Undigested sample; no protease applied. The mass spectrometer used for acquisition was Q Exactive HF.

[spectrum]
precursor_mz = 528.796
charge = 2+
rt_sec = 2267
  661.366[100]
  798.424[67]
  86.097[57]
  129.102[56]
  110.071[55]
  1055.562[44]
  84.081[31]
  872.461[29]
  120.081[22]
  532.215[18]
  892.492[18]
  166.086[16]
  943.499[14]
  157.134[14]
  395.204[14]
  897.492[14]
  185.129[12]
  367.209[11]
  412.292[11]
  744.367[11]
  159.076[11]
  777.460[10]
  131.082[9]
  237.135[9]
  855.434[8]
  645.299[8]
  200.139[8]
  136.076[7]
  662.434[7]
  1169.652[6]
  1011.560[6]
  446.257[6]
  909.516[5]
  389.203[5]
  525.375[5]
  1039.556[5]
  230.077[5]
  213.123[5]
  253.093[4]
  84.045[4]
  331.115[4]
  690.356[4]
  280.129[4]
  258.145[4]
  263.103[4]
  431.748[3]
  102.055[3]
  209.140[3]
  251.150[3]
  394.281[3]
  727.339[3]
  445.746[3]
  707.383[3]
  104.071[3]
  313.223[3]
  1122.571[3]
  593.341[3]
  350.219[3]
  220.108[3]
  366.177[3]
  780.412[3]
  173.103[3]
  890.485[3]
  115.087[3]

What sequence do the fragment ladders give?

Precursor record: m/z 528.796 | charge 2+ | neutral mass 1055.577 Da.

y ions read from the C-terminal end; the starting point is water plus a proton (19.018):
y1 166.086: +147.068 = F
y2 280.129: +114.043 = N
y4 532.215: +252.086 = a gap that could be D + H
y5 645.299: +113.084 = L/I
y6 744.367: +99.068 = V
y7 872.461: +128.094 = K
y8 943.499: +71.038 = A
Gap between the last y ion and the whole peptide (MH+): 113.09 = L/I

b series, reading in from the N-terminus, initial value a proton (1.007):
b2 185.129: +184.122 = a gap that could be A + L/I
b3 313.223: +128.094 = K
b4 412.292: +99.069 = V
b5 525.375: +113.083 = L/I
b6 662.434: +137.059 = H
b7 777.460: +115.026 = D
Difference between MH+ less water and the last b ion: 261.11 = a gap that could be F + N

Match: LAKVIHDNF, calculated mass 1055.576 Da. The steps do not tell L from I, so the letters chosen there are not shown by the ladders.

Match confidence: 99%
Annotation: 84.081 K-NH3 immonium; 86.097 L/I immonium; 110.071 H immonium; 120.081 F immonium; 157.134 a2; 166.086 y1; 185.129 b2; 263.103 y2-NH3; 280.129 y2; 313.223 b3; 350.219 int. VIH; 366.177 int. IHD; 394.281 b4-H2O; 412.292 b4; 446.257 b8 2+; 525.375 b5; 532.215 y4; 645.299 y5; 662.434 b6; 727.339 y6-NH3; 744.367 y6; 777.460 b7; 855.434 y7-NH3; 872.461 y7; 943.499 y8
Likely also present: SAVHPREIF, charge 2, m/z 528.29; its peaks: 159.076 b2; 258.145 b3; 395.204 b4; 661.366 y5; 798.424 y6; 890.485 b8; 897.492 y7